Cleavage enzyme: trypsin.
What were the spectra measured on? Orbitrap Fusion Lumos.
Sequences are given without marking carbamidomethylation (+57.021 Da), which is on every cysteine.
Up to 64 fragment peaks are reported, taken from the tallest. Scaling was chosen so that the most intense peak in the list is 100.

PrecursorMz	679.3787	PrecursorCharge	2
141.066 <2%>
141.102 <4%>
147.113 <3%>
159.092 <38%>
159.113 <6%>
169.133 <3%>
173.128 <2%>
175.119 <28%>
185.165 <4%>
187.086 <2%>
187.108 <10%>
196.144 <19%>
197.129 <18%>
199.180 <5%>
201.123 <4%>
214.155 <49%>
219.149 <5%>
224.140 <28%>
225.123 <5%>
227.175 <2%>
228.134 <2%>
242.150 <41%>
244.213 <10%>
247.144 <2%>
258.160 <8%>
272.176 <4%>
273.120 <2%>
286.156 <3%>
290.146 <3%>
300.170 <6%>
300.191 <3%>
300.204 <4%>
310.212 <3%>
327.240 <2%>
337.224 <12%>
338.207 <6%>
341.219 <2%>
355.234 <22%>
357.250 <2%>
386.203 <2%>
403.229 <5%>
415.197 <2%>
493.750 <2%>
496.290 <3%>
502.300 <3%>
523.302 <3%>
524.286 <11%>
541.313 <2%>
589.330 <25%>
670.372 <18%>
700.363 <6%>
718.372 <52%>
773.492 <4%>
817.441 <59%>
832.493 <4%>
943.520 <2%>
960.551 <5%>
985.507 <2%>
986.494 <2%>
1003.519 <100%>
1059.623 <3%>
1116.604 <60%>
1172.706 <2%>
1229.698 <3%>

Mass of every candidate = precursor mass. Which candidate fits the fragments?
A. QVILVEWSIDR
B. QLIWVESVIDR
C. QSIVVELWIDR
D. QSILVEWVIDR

QLIWVESVIDR, candidate B. Matched b and y fragment ions: 6 for A, 13 for B, 4 for C and 6 for D.

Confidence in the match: 99%
What each peak is: W immonium = 159.09 | int. SV-CO = 159.11 | y1 = 175.12 | int. SV = 187.11 | int. LI-CO = 199.18 | a2 = 214.16 | b2-H2O = 224.14 | b2-NH3 = 225.12 | int. LI = 227.18 | b2 = 242.15 | int. WV-CO = 258.16 | int. IW-CO = 272.18 | y2-NH3 = 273.12 | int. WV = 286.16 | y2 = 290.15 | int. IW = 300.17 | int. SVI = 300.19 | a3 = 327.24 | b3-H2O = 337.22 | b3-NH3 = 338.21 | b3 = 355.23 | y3-NH3 = 386.20 | y3 = 403.23 | int. WVE = 415.20 | y8-NH3²⁺ = 493.75 | y4 = 502.30 | b4-H2O = 523.30 | b4-NH3 = 524.29 | b4 = 541.31 | y5 = 589.33 | precursor-H2O²⁺ = 670.37 | y6-H2O = 700.36 | y6 = 718.37 | y7 = 817.44 | y8-H2O = 985.51 | y8-NH3 = 986.49 | y8 = 1003.52 | y9 = 1116.60 | y10 = 1229.70